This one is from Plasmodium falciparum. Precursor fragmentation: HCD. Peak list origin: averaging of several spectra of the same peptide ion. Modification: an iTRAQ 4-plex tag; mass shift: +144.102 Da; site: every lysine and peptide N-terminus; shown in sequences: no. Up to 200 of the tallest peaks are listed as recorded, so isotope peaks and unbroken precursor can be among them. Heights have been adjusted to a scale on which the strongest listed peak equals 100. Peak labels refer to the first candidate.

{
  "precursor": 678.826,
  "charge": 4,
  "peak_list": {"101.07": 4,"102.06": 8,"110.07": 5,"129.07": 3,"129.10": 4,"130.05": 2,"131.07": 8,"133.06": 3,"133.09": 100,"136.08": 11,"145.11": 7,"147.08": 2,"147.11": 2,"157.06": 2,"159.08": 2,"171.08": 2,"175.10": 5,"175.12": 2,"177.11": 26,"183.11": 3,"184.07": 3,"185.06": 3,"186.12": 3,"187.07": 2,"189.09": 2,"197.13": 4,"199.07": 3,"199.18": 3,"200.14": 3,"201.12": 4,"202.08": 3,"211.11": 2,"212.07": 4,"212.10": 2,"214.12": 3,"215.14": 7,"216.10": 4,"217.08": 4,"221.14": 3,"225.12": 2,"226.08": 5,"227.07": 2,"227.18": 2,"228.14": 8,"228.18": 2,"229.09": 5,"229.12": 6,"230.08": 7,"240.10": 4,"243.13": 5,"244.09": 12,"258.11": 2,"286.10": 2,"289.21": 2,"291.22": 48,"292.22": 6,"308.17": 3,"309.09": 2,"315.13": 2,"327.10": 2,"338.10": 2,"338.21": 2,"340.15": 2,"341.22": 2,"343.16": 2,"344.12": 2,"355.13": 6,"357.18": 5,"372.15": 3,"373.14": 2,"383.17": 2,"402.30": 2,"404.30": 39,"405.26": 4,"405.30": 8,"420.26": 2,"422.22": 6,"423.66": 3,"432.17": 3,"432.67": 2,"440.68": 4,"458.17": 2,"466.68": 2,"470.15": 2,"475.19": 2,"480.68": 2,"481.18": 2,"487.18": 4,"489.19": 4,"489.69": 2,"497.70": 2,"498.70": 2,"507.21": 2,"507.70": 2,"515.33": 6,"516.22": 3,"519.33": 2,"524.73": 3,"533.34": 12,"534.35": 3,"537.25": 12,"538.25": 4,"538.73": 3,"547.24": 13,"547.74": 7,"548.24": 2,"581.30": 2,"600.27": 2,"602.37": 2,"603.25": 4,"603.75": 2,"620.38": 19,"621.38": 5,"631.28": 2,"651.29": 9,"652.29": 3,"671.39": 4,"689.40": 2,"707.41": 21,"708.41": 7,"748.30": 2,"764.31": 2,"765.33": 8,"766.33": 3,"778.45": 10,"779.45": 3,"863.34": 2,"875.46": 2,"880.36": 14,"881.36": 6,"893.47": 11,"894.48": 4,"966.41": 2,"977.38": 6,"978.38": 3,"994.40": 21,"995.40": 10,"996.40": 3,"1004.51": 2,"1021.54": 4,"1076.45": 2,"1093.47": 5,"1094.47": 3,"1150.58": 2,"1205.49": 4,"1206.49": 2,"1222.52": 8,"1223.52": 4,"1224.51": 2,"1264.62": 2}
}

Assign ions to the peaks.
y1 +K = 291.22 | y2 +L = 404.30 | y3 +E = 533.34 | y4 +S = 620.38 | y5 +S = 707.41 | y6 +A = 778.45 | y7 +D = 893.47 | y8 +Q = 1021.54 | y9 +E = 1150.58 | y10 +N = 1264.62 | b1 +Y = 308.17 | b2 +N = 422.22 | b3 +D = 537.25 | b4 +N = 651.29 | b5 +N = 765.33 | b6 +D = 880.36 | b7 +N = 994.40 | b8 +V = 1093.47 | b9 +E = 1222.52 | y3-H2O = 515.33 | y4-H2O = 602.37 | y5-H2O = 689.40 | y7-H2O = 875.46 | y8-NH3 = 1004.51 | b5-NH3 = 748.30 | b6-NH3 = 863.34 | b7-NH3 = 977.38 | b8-NH3 = 1076.45 | b9-NH3 = 1205.49 | a7 = 966.41 | int. AS = 159.08 | int. NV-CO = 186.12 | int. DA = 187.07 | int. SE-CO = 189.09 | int. SE-H2O = 199.07 | int. IL-CO = 199.18 | int. LN-CO = 200.14 | int. VE-CO = 201.12 | int. ND-CO = 202.08 | int. VE-H2O = 211.11 | int. NV = 214.12 | int. EI-CO = 215.14 | int. NE-CO = 216.10 | int. SE = 217.08 | int. EI-H2O = 225.12 | int. NE-H2O = 226.08 | int. IL = 227.18 | int. LN = 228.14 | int. NN = 229.09 | int. VE = 229.12 | int. ND = 230.08 | int. EQ-H2O = 240.10 | int. EI = 243.13 | int. NE = 244.09 | int. EQ = 258.11 | int. QDA = 315.13 | int. ILN = 341.22 | int. NVE = 343.16 | int. NDN = 344.12 | int. EQD-H2O = 355.13 | int. LNE = 357.18 | int. NEQ = 372.15 | int. EQD = 373.14 | int. NDNN = 458.17 | int. NEQD = 487.18 | imm(Q) = 101.07 | imm(E) = 102.06 | imm(Y) = 136.08 | intact tag = 145.11 | y1 isotope = 292.22 | y2 isotope = 405.30 | y3 isotope = 534.35 | b3 isotope = 538.25 | y4 isotope = 621.38 | b4 isotope = 652.29 | y5 isotope = 708.41 | b5 isotope = 766.33 | y6 isotope = 779.45 | b6 isotope = 881.36 | y7 isotope = 894.48 | b7-NH3 isotope = 978.38 | b7 isotope = 995.40 | b7 2nd isotope = 996.40 | b8 isotope = 1094.47 | b9-NH3 isotope = 1206.49 | b9 isotope = 1223.52 | b9 2nd isotope = 1224.51

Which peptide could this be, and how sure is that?
YNDNNDNVEILNEQDASSELK, 0.99

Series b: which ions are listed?
b1, b2, b3, b4, b5, b6, b7, b8 and b9.

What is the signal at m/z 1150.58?
m/z: 1150.58 | Ion: y9 | Description: the last 9 residues (EQDASSELK), charge 1+

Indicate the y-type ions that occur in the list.
y1, y2, y3, y4, y5, y6, y7, y8, y9 and y10.